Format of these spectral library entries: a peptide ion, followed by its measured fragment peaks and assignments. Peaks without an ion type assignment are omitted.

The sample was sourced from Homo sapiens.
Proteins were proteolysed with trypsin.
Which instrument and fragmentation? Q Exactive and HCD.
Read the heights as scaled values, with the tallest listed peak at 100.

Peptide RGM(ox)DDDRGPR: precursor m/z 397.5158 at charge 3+
88.040 / 2% <immonium D>, 112.088 / 1% <immonium R-NH3>, 175.120 / 2% <y1>, 243.151 / 23% <y4^2>, 272.172 / 2% <y2>
292.151 / 5% <y5-NH3^2>, 300.665 / 100% <y5^2>, 329.195 / 9% <y3>, 358.179 / 17% <y6^2>, 376.184 / 68% <p-CH4SO^3>
391.512 / 2% <p-H2O^3>, 391.844 / 3% <p-NH3^3>, 412.195 / 8% <b4-CH4SO>, 476.191 / 1% <b4>, 527.222 / 33% <b5-CH4SO>
591.222 / 12% <b5>, 642.250 / 3% <b6-CH4SO>
Probability: 99%

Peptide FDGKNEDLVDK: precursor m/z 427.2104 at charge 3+
101.108 / 1% <immonium K>, 102.055 / 2% <immonium E>, 120.081 / 100% <immonium F>, 129.102 / 30% <y1-H2O>, 130.086 / 7% <y1-NH3>
147.113 / 13% <y1>, 186.124 / 7% <int. GK>, 229.118 / 1% <int. DL>, 235.108 / 8% <a2>, 244.093 / 2% <int. NE>
244.130 / 2% <y2-H2O>, 262.140 / 17% <y2>, 263.103 / 4% <b2>, 359.121 / 2% <int. NED>, 361.208 / 7% <y3>
415.193 / 1% <int. DGKN>, 474.293 / 6% <y4>, 480.754 / 3% <y8^2>, 500.258 / 1% <y9-H2O^2>, 509.265 / 12% <y9^2>
557.770 / 2% <y10-H2O^2>, 558.267 / 4% <y10-NH3^2>, 566.778 / 13% <y10^2>, 589.320 / 5% <y5>, 718.362 / 4% <y6>
806.331 / 2% <b7>, 815.383 / 2% <y7-NH3>, 832.404 / 13% <y7>
Probability: 99%

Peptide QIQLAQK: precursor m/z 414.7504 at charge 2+
84.045 / 30% <immonium Q-NH3>, 84.081 / 34% <immonium K-NH3>, 86.097 / 53% <immonium L/I>, 101.071 / 77% <a1>, 129.102 / 57% <y1-H2O>
130.086 / 21% <y1-NH3>, 147.113 / 53% <y1>, 185.128 / 8% <int. LA>, 200.103 / 12% <int. AQ>, 214.155 / 44% <a2>
224.139 / 21% <b2-H2O>, 225.124 / 22% <b2-NH3>, 242.151 / 14% <b2>, 257.160 / 13% <y2-H2O>, 258.145 / 22% <y2-NH3>
275.171 / 16% <y2>, 346.209 / 50% <y3>, 352.197 / 16% <b3-H2O>, 353.181 / 50% <b3-NH3>, 405.745 / 100% <p-H2O^2>
459.292 / 42% <y4>, 465.281 / 18% <b4-H2O>, 536.320 / 19% <b5-H2O>, 570.325 / 35% <y5-NH3>, 587.352 / 30% <y5>
664.381 / 8% <b6-H2O>
Probability: 99%